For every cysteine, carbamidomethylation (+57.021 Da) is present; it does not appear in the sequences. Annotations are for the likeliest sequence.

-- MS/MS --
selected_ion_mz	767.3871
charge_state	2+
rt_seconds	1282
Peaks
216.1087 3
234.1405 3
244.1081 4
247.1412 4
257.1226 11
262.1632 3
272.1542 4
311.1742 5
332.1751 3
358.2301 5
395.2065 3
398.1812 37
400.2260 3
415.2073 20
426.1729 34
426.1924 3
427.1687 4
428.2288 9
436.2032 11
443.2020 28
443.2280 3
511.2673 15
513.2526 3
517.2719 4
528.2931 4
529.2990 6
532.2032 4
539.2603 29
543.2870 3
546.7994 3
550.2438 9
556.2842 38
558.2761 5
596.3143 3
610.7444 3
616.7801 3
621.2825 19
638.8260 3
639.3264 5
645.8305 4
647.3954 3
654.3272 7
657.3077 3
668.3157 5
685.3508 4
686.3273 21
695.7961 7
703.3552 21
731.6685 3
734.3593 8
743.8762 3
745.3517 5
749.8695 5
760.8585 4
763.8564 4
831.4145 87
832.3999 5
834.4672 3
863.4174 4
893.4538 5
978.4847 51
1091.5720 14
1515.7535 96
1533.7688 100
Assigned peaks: y2 +SK (234.1405) | y4 +SD (436.2032) | y5 +N (550.2438) | y6 +A (621.2825) | y7 +I (734.3593) | y8 +P (831.4145) | y9 +F (978.4847) | y10 +I (1091.5720) | y11^2+ +W (639.3264) | b3 +QAG (257.1226) | b4 +W (443.2020) | b5 +I (556.2842) | b6 +F (703.3552) | b4-17 (426.1729) | b5-17 (539.2603) | b6-18 (685.3508) | b6-17 (686.3273) | a4 (415.2073) | a5 (528.2931) | parent (1533.7688) | int GW (244.1081) | int AGWI (428.2288)
Candidate sequences: {"QAGWIFPIANSDSK": 0.99}
Theoretical neutral mass: 1532.7623 Da | Bond coverage: 9 of 13

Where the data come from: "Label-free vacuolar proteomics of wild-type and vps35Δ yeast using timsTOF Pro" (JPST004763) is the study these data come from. The sample material stems from Saccharomyces cerevisiae. Vacuoles were isolated from wild-type and vps35 deletion Saccharomyces cerevisiae grown to stationary phase and analysed by label-free proteomics. The aim was to identify retromer cargoes that accumulate in vacuoles when the retromer subunit Vps35 is missing. The protease used was trypsin. The mass spectrometer used for acquisition was timsTOF Pro.